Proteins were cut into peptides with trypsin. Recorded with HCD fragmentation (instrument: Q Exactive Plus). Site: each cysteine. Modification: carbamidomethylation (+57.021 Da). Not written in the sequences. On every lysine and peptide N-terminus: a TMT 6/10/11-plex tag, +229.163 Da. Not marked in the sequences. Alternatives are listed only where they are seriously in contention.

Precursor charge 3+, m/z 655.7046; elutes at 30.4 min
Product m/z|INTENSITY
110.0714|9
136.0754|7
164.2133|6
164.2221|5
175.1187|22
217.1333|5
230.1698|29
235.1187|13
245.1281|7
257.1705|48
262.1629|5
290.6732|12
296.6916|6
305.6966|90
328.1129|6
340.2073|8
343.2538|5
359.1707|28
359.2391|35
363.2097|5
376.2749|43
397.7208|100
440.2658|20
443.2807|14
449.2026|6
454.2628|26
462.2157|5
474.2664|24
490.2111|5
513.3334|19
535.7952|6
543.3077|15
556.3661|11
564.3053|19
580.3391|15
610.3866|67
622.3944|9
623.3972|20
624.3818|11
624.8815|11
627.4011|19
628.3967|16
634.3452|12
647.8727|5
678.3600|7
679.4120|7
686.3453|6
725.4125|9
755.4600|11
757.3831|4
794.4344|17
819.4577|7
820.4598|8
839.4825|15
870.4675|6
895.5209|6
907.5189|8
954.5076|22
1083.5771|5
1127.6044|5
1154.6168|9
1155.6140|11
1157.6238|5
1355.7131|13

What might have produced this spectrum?
VNHVDIYGIDPHK
Match probability: 0.99

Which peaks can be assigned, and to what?
imm. H at 110.07, imm. Y at 136.08, intact tag at 230.17, int PH at 235.12, y2(2+) at 257.17, b3(2+) at 290.67, y3(2+) at 305.70, b4(2+) at 340.21, y4(2+) at 363.21, y1 at 376.27, b5(2+) at 397.72, b2 at 443.28, int DIYG at 449.20, b6(2+) at 454.26, y2 at 513.33, b7(2+) at 535.80, b8(2+) at 564.31, b3 at 580.34, y3 at 610.39, b10(2+) at 678.36, b4 at 679.41, y4 at 725.41, b5 at 794.43, y6 at 895.52, b6 at 907.52, b8 at 1127.60, b10 at 1355.71

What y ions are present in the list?
y1, y2, y3, y4 and y6.